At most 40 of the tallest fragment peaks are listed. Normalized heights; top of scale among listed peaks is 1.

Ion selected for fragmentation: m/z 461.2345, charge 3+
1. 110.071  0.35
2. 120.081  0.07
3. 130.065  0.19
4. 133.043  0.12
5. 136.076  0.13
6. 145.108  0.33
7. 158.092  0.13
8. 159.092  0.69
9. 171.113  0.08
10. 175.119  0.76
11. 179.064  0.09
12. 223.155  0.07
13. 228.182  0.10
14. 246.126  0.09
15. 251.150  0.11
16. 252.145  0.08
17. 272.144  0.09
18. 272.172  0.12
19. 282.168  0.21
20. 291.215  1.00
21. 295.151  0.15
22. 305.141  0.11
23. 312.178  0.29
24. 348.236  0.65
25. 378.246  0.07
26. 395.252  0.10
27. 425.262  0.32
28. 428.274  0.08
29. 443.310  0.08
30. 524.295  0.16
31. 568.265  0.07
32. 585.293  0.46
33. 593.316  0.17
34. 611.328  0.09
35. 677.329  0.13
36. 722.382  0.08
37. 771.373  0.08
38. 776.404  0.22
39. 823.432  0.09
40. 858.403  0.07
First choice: (itraq4)-HLESWC(cam)IHR - near certain
Modifications: an iTRAQ 4-plex tag on the N-terminus and carbamidomethylation on C6 | Calculated mass: 1380.6843 Da | Matched intensity: 57% | Bond coverage: 8 of 8 | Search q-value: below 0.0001 | Source protein: NADH dehydrogenase [ubiquinone] 1 beta subcomplex subunit 9 (Ndufb9, Q9CQJ8) | Protein positions: 26-34
Peaks accounted for: 175.119 y1, 312.178 y2, 425.262 y3, 585.293 y4, 771.373 y5, 858.403 y6, 282.168 b1, 395.252 b2, 524.295 b3, 611.328 b4, 158.092 y1-NH3, 295.151 y2-NH3, 568.265 y4-NH3, 593.316 b4-H2O, 223.155 internal-IH-CO, 251.150 internal-IH, 110.071 immonium H, 133.043 immonium C(cam), 159.092 immonium W, 145.108 cleaved tag

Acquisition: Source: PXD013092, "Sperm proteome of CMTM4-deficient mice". Origin (species): Mus musculus. Experimental condition: material: sperm; itraq mix: Cmtm4 knockout and wild type. The proteins had been digested by trypsin. Recorded on Q Exactive.